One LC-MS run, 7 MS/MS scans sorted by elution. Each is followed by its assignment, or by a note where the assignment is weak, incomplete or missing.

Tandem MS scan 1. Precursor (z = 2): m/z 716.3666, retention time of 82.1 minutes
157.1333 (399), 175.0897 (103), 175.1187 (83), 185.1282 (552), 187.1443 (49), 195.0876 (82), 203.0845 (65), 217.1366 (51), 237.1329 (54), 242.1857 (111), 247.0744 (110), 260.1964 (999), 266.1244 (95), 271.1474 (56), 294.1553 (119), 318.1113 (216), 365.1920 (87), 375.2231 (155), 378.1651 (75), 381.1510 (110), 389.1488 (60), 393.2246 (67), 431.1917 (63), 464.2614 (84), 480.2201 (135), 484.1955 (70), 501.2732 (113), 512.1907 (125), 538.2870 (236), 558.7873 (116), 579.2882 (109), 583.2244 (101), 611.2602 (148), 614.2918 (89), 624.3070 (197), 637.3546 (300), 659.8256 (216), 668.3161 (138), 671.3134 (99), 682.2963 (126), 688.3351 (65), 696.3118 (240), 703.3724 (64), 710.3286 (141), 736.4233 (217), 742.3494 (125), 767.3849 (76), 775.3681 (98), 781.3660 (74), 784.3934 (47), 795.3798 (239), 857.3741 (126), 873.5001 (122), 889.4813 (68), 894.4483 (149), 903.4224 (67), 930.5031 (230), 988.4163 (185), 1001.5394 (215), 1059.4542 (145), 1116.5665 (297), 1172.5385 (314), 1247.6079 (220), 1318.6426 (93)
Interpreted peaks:
y2+ +LK 260.1964
y3+ +D 375.2231
y4+ +Y 538.2870
y5+ +V 637.3546
y6+ +V 736.4233
y8+ +GH 930.5031
y9+ +A 1001.5394
y9++ 501.2732
y10+ +D 1116.5665
y10++ 558.7873
y11+ +M 1247.6079
y11++ 624.3070
y12+ +A 1318.6426
y12++ 659.8256
b2+ +IA 185.1282
b4+ +MD 431.1917
b7+ +AGH 696.3118
b8+ +V 795.3798
b9+ +V 894.4483
b11+ +YD 1172.5385
y2-H2O+ 242.1857
a2+ 157.1333
a7+ 668.3161
a8+ 767.3849
AM-CO internal 175.0897
GH internal 195.0876
AM internal 203.0845
HV internal 237.1329
MD internal 247.0744
AGH internal 266.1244
GHV internal 294.1553
AMD internal 318.1113
AGHV internal 365.1920
VYD internal 378.1651
DAGH internal 381.1510
AMDA internal 389.1488
GHVV internal 393.2246
Proposed peptides:
1. IAMDAGHVVYDLK (very strong)
Explained intensity: 73%; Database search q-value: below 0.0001; From protein: DUF2125 domain-containing protein (SPO3441, Q5LMX1); Protein's organism: Ruegeria pomeroyi; Residues the ladder does not order: G6-H7, L12-K13

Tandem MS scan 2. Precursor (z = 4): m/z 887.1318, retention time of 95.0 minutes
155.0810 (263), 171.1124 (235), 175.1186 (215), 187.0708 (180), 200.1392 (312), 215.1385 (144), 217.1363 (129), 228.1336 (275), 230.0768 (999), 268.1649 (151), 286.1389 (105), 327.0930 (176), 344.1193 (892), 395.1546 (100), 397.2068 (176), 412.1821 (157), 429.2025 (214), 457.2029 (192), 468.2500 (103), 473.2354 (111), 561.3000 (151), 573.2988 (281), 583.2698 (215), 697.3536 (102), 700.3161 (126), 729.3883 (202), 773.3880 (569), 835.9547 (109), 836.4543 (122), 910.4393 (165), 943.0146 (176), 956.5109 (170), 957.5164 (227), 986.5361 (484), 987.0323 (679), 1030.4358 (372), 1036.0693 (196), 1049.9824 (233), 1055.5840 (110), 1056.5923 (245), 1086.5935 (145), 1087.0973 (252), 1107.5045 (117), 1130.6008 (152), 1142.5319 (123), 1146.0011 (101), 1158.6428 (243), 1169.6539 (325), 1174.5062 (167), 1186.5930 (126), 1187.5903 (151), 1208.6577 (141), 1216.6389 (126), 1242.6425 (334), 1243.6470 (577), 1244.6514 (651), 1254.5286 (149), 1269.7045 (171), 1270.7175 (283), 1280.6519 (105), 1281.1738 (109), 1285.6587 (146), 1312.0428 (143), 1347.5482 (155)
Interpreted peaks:
y4+ 561.3000
y6+ +PD 773.3880
y7+ +H 910.4393
y9+ +YI 1186.5930
y10+ +V 1285.6587
y27+++ 1030.4358
b2+ +DN 230.0768
b3+ +N 344.1193
b4+ +I 457.2029
b3-NH3+ 327.0930
IPG internal 268.1649
PGIE internal 397.2068
PGIEAD internal 583.2698
y9+ iso1 1187.5903
Proposed peptides:
1. DNNIPGIEADC[+57.0215]GGAC[+57.0215]AC[+57.0215]STC[+57.0215]HVYIHPDWVEK (strong)
Explained intensity: 30%; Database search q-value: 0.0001; From protein: Iron-sulfur cluster-binding protein (SPO1348, Q5LTR5); Protein's organism: Ruegeria pomeroyi; Residues the ladder does not order: D1-N2, P5-H21, Y23-I24, P26-D27, W28-K31

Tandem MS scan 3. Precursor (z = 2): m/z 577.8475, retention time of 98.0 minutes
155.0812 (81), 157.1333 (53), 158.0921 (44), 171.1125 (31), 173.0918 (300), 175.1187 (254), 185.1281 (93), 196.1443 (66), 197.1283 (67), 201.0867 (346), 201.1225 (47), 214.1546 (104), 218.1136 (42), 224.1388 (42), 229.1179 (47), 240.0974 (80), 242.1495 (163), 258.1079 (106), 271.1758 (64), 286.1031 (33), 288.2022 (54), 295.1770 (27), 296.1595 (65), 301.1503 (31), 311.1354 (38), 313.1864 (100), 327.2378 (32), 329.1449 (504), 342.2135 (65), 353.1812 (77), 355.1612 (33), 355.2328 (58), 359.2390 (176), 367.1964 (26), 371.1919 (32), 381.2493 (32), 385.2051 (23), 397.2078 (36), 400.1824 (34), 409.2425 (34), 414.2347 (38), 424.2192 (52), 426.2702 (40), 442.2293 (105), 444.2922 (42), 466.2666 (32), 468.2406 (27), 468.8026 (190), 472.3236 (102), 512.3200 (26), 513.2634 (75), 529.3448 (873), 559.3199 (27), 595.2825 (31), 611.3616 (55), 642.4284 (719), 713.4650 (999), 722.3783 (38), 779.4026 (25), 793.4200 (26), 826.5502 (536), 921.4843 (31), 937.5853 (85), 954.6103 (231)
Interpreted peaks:
y1+ +R 175.1187
y2+ +L 288.2022
y3+ +A 359.2390
y4+ +I 472.3236
y5+ +G 529.3448
y6+ +L 642.4284
y7+ +A 713.4650
y8+ +L 826.5502
y9+ +Q 954.6103
b2+ +AE 201.0867
b3+ +Q 329.1449
b4+ +L 442.2293
b5+ +A 513.2634
y1-NH3+ 158.0921
y2-NH3+ 271.1758
y3-NH3+ 342.2135
y5-NH3+ 512.3200
y9-NH3+ 937.5853
b3-H2O+ 311.1354
b4-H2O+ 424.2192
a2+ 173.0918
a3+ 301.1503
a4+ 414.2347
LA-CO internal 157.1333
LG internal 171.1125
LA internal 185.1281
QL-CO internal 214.1546
EQ-H2O internal 240.0974
QL internal 242.1495
EQ internal 258.1079
QLA internal 313.1864
EQL-H2O internal 353.1812
LALG internal 355.2328
EQL internal 371.1919
QLAL internal 426.2702
Proposed peptides:
1. AEQLALGIALR (very strong)
Explained intensity: 84%; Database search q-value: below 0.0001; From protein: Probable cytosol aminopeptidase (pepA, Q5LQN5); Protein's organism: Ruegeria pomeroyi; Residues the ladder does not order: A1-E2

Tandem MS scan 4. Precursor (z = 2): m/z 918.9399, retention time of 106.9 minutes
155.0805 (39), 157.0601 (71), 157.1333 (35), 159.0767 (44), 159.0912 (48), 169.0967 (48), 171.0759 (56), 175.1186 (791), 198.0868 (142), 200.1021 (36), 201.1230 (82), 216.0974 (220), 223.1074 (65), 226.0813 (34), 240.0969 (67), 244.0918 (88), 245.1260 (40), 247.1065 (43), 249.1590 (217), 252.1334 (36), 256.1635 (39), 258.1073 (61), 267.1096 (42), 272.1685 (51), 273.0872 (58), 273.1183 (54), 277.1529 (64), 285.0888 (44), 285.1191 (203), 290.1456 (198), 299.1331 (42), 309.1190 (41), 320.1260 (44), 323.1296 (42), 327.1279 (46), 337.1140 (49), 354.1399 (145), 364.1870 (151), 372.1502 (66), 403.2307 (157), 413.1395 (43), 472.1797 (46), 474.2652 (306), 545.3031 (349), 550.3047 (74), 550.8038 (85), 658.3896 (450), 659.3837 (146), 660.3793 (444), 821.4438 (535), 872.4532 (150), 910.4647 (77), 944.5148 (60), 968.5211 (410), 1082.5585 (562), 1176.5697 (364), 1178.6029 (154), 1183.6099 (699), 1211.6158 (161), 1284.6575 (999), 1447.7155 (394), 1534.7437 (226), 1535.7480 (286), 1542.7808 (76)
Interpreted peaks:
y1+ +R 175.1186
y2+ +D 290.1456
y3+ +I 403.2307
y4+ +A 474.2652
y5+ +A 545.3031
y6+ +L 658.3896
y7+ +Y 821.4438
y8+ +F 968.5211
y9+ +N 1082.5585
y10+ +T 1183.6099
y11+ +T 1284.6575
y12+ +Y 1447.7155
y13+ +S 1534.7437
b3+ +GAS 216.0974
y2-NH3+ 273.1183
b3-H2O+ 198.0868
b4-H2O+ 285.1191
b5-H2O+ 372.1502
AS internal 159.0767
YL-CO internal 249.1590
LAA internal 256.1635
YL internal 277.1529
y13+ iso1 1535.7480
Proposed peptides:
1. GASSSYTTNFYLAAIDR (very strong)
Explained intensity: 68%; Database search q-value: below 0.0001; From protein: Polyamine ABC transporter, permease protein (SPO3474, Q5LMT8); Protein's organism: Ruegeria pomeroyi; Residues the ladder does not order: G1-S3

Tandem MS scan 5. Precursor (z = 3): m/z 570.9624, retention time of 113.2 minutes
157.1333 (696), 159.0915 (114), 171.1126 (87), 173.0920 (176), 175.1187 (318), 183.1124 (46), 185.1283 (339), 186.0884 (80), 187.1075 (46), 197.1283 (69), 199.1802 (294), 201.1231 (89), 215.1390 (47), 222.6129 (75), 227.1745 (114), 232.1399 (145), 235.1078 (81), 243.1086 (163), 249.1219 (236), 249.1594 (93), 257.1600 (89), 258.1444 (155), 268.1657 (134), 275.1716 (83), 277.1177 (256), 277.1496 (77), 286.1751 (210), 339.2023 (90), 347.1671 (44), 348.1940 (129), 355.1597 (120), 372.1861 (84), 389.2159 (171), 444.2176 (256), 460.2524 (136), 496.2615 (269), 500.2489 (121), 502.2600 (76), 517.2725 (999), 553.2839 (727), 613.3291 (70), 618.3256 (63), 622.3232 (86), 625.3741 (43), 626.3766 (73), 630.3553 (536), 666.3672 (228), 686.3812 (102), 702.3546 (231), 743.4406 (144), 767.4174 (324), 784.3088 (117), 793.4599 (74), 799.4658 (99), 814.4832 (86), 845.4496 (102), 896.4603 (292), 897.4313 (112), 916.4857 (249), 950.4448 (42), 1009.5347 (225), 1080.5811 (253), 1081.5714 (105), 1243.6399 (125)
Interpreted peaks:
y2+ +QK 275.1716
y3+ +N 389.2159
y4+ +A 460.2524
y5+ +G 517.2725
y6+ +I 630.3553
y7+ +L 743.4406
y8+ +A 814.4832
b2+ +FE 277.1177
b7+ 784.3088
y2-H2O+ 257.1600
y2-NH3+ 258.1444
y3-NH3+ 372.1861
y5-NH3+ 500.2489
y6-NH3+ 613.3291
a2+ 249.1219
GAN internal 243.1086
Proposed peptides:
1. FEFTDSGLALIGANQK (very strong)
Explained intensity: 30%; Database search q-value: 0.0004; From protein: Uncharacterized protein (SPO0628a, V5UYD9); Protein's organism: Ruegeria pomeroyi; Residues the ladder does not order: F1-E2, F3-G7, Q15-K16
Probable co-eluting peptide: ALTALYALETLGPSHR/3 at m/z 571.65, with y1+ 175.1187, b2+ 185.1283, b3+ 286.1751, y4+ 496.2615, y5+ 553.2839, y6+ 666.3672, y7+ 767.4174, y8+ 896.4603, y10+ 1080.5811, y11+ 1243.6399

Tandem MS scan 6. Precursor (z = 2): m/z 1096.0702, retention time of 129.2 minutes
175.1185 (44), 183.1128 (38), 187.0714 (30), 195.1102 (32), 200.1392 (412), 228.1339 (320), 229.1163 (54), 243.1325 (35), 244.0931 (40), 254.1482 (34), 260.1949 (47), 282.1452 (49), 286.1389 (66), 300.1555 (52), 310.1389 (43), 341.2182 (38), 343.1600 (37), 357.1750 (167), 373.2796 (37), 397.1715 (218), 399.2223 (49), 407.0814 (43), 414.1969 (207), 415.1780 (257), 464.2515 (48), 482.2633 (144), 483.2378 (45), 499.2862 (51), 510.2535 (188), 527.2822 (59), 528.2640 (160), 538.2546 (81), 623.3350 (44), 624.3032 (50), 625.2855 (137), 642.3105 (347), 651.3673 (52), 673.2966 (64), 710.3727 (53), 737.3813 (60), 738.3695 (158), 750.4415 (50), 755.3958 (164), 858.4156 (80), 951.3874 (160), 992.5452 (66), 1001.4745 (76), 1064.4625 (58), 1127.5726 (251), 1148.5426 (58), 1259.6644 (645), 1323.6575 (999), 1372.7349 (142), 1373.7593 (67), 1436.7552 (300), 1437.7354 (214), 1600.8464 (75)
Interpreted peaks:
y2+ +LK 260.1949
y3+ +I 373.2796
y5+ +YD 651.3673
y6+ +V 750.4415
y9+ +GAN 992.5452
y12+ +PSM[+15.9949] 1323.6575
y13+ +L 1436.7552
b2+ +NI 228.1339
b3+ +E 357.1750
b4+ +G 414.1969
b5+ +L 527.2822
b6+ +D 642.3105
b7+ +I 755.3958
y12-CH4SO+ 1259.6644
y13-NH3++ 710.3727
y15-CH4SO+ 1600.8464
b4-NH3+ 397.1715
b5-NH3+ 510.2535
b6-H2O+ 624.3032
b6-NH3+ 625.2855
b7-H2O+ 737.3813
b7-NH3+ 738.3695
a2+ 200.1392
a5+ 499.2862
EG internal 187.0714
LD internal 229.1163
IE internal 243.1325
IEG-H2O internal 282.1452
GLD internal 286.1389
IEG internal 300.1555
GLDI internal 399.2223
Proposed peptides:
1. NIEGLDILPSM[+15.9949]GANVYDILK (very strong)
Explained intensity: 69%; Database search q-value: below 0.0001; From protein: Large ribosomal subunit protein uL4 (rplD, Q5LLU7); Protein's organism: Ruegeria pomeroyi; Residues the ladder does not order: N1-I2, P9-M11, G12-N14, Y16-D17, L19-K20

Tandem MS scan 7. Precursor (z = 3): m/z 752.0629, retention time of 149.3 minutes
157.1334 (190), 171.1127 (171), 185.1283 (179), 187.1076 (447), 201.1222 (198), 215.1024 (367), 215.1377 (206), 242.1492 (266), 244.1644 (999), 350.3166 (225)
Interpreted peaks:
y2+ +PK 244.1644
b2+ +DV 215.1024
a2+ 187.1076
QI internal 242.1492
Proposed peptides:
1. DVVDVLEQAGDRLDQIMIPK (weak)

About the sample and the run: Organisms in this study: Alteromonas macleodii and Ruegeria pomeroyi DSS-3. Sample details: strain: DSS-3; material: cells; medium: acetate. Protease used: trypsin. The spectra were recorded on Orbitrap Fusion.